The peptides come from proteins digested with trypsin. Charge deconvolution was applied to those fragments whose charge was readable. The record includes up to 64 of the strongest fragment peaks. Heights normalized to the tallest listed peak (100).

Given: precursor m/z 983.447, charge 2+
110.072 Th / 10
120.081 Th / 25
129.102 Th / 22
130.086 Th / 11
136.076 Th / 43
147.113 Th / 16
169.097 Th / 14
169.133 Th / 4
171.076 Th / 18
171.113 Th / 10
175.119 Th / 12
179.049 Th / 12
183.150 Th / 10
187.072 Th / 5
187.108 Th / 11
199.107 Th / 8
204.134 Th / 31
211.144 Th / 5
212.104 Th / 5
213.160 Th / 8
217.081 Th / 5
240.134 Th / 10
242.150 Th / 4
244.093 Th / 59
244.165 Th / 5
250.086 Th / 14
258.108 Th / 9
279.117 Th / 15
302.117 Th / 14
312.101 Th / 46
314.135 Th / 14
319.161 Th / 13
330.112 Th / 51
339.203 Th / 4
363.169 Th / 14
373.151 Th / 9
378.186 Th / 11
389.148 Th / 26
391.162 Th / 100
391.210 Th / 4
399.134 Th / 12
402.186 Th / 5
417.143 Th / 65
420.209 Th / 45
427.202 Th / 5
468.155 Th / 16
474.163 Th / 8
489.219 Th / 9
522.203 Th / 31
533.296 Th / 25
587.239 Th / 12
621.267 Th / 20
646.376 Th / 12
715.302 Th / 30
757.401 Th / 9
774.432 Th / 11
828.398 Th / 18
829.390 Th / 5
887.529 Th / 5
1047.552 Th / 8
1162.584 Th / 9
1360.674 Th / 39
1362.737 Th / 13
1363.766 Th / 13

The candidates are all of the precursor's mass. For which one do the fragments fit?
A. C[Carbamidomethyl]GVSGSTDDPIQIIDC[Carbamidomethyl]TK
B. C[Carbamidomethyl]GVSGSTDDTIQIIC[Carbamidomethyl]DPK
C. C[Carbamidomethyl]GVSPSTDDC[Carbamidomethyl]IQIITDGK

C fits best. Count of matched b and y ions: 1 for A, 2 for B and 10 for C.

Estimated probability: 99%
Fragment annotation: y1-18 at 129.102 | y1-17 at 130.086 | y1 at 147.113 | y2-17 at 187.108 | y2 at 204.134 | y3 at 319.161 | y4 at 420.209 | y5 at 533.296 | y6 at 646.376 | y7-17 at 757.401 | y7 at 774.432 | y8 at 887.529 | y9 at 1047.552 | y10 at 1162.584